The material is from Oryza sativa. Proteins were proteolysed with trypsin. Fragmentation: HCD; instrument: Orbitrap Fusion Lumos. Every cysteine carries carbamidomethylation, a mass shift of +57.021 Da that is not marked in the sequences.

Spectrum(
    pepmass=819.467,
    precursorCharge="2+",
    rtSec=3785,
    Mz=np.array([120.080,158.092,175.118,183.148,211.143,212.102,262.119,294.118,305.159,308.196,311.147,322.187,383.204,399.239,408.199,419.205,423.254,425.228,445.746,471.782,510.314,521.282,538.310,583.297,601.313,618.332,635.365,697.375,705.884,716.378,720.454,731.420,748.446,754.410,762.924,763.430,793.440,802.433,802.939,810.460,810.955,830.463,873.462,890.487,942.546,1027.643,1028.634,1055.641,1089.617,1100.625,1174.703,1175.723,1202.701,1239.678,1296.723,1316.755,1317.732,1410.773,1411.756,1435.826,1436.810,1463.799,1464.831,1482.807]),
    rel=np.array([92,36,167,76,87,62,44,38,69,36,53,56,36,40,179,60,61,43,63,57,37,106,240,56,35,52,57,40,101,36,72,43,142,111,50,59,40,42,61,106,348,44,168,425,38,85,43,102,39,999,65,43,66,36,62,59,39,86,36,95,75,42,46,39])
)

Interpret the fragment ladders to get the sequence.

The 2+ precursor ion, m/z 819.467, has neutral mass 1636.919 Da.

Starting from water plus a proton (19.018), the y series reads from the C-terminus:
y1 175.118: +156.100 = R
y2 322.187: +147.069 = F
y4 583.297: +261.110 = maybe F + N; order not shown
y6 793.440: +210.143 = maybe L/I + P; order not shown
y7 890.487: +97.047 = P
y9 1100.625: +210.138 = maybe L/I + P; order not shown
Step from the last y ion to MH+: 537.30 = a gap that this step does not resolve

b series, read from the N-terminus, starting from a proton (1.007):
b2 211.143: +210.136 = maybe L/I + P; order not shown
b(n) 538.310: +327.167 = a gap that this step does not resolve
b(n) 635.365: +97.055 = P
b(n) 748.446: +113.081 = L/I
b(n) 942.546: +194.100 = maybe G + H, or P + P; order not shown
b(n) 1055.641: +113.095 = L/I
b(n) 1202.701: +147.060 = F
b(n) 1316.755: +114.054 = N
Step from the last b ion to MH+ less water: 303.16 = maybe F + R; order not shown

Given the precursor mass, the b ion at 942.546 and the y ion at 793.440 break bonds that are 97.05 apart: P

What the steps support is (210.136 Da)(327.167 Da)PLPPLFNFR; they leave the rest open. Each L may be isoleucine.

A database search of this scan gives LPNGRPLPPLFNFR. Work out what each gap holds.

LP weighs 210.137, for the gap of 210.136.
NGR weighs 327.166, for the gap of 327.167.
Total: 1636.920 Da calculated, 1636.919 Da from the precursor.

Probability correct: 99%
Fragment ions: 120.080 = immonium F; 158.092 = y1-NH3; 175.118 = y1; 183.148 = a2; 211.143 = b2; 212.102 = int(PN); 262.119 = int(FN); 305.159 = y2-NH3; 308.196 = int(PLP); 322.187 = y2; 419.205 = y3-NH3; 423.254 = b8 2+; 425.228 = int(PNGR); 445.746 = y7 2+; 471.782 = b9 2+; 510.314 = a5; 521.282 = b5-NH3; 538.310 = b5; 583.297 = y4; 618.332 = b6-NH3; 635.365 = b6; 705.884 = y12-NH3 2+; 716.378 = int(PPLFNF); 720.454 = a7; 731.420 = b7-NH3; 748.446 = b7; 754.410 = y13-NH3 2+; 762.924 = y13 2+; 763.430 = y13 2+ 13C; 793.440 = y6; 810.460 = precursor-H2O 2+; 810.955 = precursor-NH3 2+; 873.462 = y7-NH3; 890.487 = y7; 942.546 = b9; 1027.643 = a10; 1055.641 = b10; 1100.625 = y9; 1174.703 = a11; 1202.701 = b11; 1239.678 = y10-NH3; 1296.723 = y11-NH3; 1316.755 = b12; 1410.773 = y12-NH3; 1435.826 = a13; 1463.799 = b13